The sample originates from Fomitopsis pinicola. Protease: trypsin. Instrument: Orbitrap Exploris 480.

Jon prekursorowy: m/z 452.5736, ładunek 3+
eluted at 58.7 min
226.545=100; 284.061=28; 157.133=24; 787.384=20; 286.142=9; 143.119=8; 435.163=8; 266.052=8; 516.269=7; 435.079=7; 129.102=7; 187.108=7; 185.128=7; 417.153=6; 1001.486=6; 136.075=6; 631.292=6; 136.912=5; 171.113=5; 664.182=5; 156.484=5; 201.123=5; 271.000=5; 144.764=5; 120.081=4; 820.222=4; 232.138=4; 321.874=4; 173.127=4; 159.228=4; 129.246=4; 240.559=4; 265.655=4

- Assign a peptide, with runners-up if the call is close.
    ALGLDVGVDFHGR (confidence 99%)

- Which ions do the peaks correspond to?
  * 232.138 = y2
* 516.269 = y4
* 631.292 = y5
* 787.384 = y7
* 1001.486 = y9
* 185.128 = b2
* 157.133 = a2
* 286.142 = internal-GLD
* 120.081 = imm. F

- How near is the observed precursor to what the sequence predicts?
  The mass error is -0.3 ppm, as the calculated m/z is 452.5737.

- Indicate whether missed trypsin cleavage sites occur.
  No missed sites.

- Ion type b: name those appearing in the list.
  b2.